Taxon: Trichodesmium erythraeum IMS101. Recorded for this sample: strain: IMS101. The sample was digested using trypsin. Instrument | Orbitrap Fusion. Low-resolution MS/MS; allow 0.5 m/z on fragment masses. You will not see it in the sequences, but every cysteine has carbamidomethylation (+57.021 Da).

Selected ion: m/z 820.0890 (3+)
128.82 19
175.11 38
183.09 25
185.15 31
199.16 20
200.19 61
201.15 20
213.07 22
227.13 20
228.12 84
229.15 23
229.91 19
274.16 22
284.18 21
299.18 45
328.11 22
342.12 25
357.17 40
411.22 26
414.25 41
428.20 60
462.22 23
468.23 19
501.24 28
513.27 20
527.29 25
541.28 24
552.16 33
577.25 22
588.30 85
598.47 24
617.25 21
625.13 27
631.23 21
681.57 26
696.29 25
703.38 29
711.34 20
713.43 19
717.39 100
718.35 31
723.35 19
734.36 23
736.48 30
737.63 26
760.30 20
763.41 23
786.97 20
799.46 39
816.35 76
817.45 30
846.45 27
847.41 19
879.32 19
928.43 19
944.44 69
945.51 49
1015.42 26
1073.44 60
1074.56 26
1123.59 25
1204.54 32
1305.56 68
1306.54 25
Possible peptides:
#1 NLEAIVDPTTVTMEQVESNIVR | 0.99
Mods: none
Chemical formula: C104H176N28O38S
Mass error: +1.2 ppm
Explained intensity: 52%
From protein: Chorismate synthase (aroC, Q110N5)
Location: 161-182
Organism: Trichodesmium erythraeum
Precursor neutral mass: 2457.245 Da
Peaks accounted for: 175.11 = y1; 200.19 = a2; 228.12 = b2; 274.16 = y2; 357.17 = b3; 411.22 = b4-NH3; 428.20 = b4; 501.24 = y4; 513.27 = a5; 541.28 = b5; 577.25 = b11²⁺; 588.30 = y5; 717.39 = y6; 718.35 = y6+i; 816.35 = y7; 817.45 = y7+i; 944.44 = y8; 945.51 = y8+i; 1073.44 = y9; 1074.56 = y9+i; 1204.54 = y10; 1305.56 = y11; 1306.54 = y11+i